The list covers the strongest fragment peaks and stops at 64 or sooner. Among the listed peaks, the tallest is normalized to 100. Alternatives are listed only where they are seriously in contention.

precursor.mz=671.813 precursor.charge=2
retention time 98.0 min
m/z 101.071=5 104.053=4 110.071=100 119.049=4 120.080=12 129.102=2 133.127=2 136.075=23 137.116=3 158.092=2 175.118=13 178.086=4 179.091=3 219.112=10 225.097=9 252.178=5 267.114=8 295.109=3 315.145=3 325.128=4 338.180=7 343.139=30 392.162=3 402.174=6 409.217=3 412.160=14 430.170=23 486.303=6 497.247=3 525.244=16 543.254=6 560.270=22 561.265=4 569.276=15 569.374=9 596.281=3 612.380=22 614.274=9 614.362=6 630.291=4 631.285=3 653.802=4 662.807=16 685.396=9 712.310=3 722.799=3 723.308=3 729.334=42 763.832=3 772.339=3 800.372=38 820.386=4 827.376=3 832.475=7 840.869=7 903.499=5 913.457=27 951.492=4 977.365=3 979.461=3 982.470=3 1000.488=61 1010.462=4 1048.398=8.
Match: [Acetyl]-YHSLAPMYYR
Confidence: 99%
Formula: C63H87N15O16S
Cleavages seen: 7 of 9
Precursor neutral mass: 1341.611 Da
Order taken from the database: P6-Y8
Matched peaks: 175.12 (y1), 338.18 (y2), 729.33 (y5), 800.37 (y6), 913.46 (y7), 1000.49 (y8), 569.28 (y9++), 343.14 (b2), 430.17 (b3), 543.25 (b4), 158.09 (y1-NH3), 614.27 (y4-H2O), 712.31 (y5-NH3), 982.47 (y8-H2O), 560.27 (y9-H2O++), 325.13 (b2-H2O), 412.16 (b3-H2O), 525.24 (b4-H2O), 596.28 (b5-H2O), 178.09 (a1), 315.15 (a2), 402.17 (a3), 662.81 (p-H2O++), 225.10 (internal-HS), 267.11 (internal-MY-CO), 295.11 (internal-MY), 392.16 (internal-PMY), 409.22 (internal-HSLA), 104.05 (imm(M)), 110.07 (imm(H)), 136.08 (imm(Y))

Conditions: Biological source: Homo sapiens. Enzyme: trypsin. Fragmentation: HCD.